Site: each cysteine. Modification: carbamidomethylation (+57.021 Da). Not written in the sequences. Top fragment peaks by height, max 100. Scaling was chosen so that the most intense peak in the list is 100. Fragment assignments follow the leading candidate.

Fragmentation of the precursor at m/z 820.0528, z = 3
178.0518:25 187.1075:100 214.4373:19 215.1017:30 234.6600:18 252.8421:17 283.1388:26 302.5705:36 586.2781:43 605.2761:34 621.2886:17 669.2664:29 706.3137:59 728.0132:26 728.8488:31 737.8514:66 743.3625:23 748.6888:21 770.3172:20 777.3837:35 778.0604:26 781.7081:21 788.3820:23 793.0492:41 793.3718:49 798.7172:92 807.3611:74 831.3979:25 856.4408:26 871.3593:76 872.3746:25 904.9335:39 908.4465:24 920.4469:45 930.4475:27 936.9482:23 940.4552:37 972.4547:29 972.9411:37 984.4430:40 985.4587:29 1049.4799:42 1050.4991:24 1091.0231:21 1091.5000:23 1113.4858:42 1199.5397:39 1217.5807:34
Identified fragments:
- 187.1075: a2
- 798.7172: prec-CH4SO^3+
- 871.3593: y8
- 807.3611: y8-CH4SO
- 737.8514: b15^2+
- 706.3137: y7-CH4SO
- 920.4469: y9-CH4SO
- 586.2781: b6
- 1113.4858: y10
- 984.4430: y9
- 1199.5397: b13-H2O
- 940.4552: y19-CH4SO^2+
- 728.8488: b15-H2O^2+
- 215.1017: b2
- 972.4547: y19^2+
- 669.2664: y6
- 930.4475: b10
- 748.6888: y22^3+
- 781.7081: y23^3+
- 770.3172: y7
- 621.2886: y11^2+
Plausible peptides:
1. DVGDKAGSVTDTAKEITTGGM[+15.9949]NM[+15.9949]K (confidence 0.90)
Modified residues: oxidation on M21 and oxidation on M23 | Monoisotopic mass: 2457.1363 Da | Mass error: +0.1 ppm | Share of listed intensity explained: 55% | Source protein: Uncharacterized protein (ASPBRDRAFT_191808, A0A1L9UV60) | Position in protein: 123-146 | Measured neutral mass: 2457.137 Da | Stretches of unproven order: G3-K5, G7-T10, D11-A13, G19-K24

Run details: The sample was sourced from Aspergillus brasiliensis CBS 101740. The sample: strain: CBS 101740; material: conidia; treatment: pulsed light; dose: 1.24 J/cm2. The protease used was trypsin. Mass spectrometer used: Q Exactive HF.